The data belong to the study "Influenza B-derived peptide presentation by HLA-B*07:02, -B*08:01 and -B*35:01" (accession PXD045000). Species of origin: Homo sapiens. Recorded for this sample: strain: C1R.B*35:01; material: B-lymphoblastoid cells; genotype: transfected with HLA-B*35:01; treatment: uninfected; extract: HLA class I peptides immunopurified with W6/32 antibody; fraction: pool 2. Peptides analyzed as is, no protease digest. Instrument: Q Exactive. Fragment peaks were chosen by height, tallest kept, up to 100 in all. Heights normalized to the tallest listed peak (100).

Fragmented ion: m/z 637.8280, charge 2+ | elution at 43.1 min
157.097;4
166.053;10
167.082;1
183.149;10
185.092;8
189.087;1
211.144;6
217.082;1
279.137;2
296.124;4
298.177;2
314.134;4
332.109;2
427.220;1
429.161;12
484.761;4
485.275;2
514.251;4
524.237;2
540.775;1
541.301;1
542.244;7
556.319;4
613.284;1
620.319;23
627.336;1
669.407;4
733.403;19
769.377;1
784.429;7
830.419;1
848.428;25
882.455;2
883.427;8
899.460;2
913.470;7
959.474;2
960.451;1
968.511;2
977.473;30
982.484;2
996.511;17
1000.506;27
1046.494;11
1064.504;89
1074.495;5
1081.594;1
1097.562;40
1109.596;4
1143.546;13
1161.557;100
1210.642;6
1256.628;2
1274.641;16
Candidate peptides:
1. IPSEDIARNLM[+15.9949] (99%)
PTMs: oxidation on M11 | Chemical formula: C53H91N15O19S | Bond coverage: 8 of 10 | Taxon: Homo sapiens | Neutral mass: 1273.641 Da
Peaks accounted for:
1161.557 → y10
1064.504 → y9
1097.562 → y10-CH4SO
977.473 → y8
1000.506 → y9-CH4SO
848.428 → y7
620.319 → y5
733.403 → y6
996.511 → b9
1274.641 → p
1143.546 → y10-H2O
429.161 → PSED internal
1046.494 → y9-H2O
183.149 → a2
166.053 → y1
185.092 → PS internal
913.470 → y8-CH4SO
542.244 → b5
784.429 → y7-CH4SO
211.144 → b2
157.097 → PS-CO internal
669.407 → y6-CH4SO
556.319 → y5-CH4SO
296.124 → PSE-H2O internal
314.134 → PSE internal
514.251 → a5
1109.596 → b10
332.109 → SED internal
279.137 → y2
968.511 → a9
298.177 → b3
524.237 → b5-H2O
167.082 → PS-H2O internal
1081.594 → a10
427.220 → b4
960.451 → y8-NH3
613.284 → PSEDIA internal
189.087 → SE-CO internal
217.082 → SE internal
830.419 → y7-H2O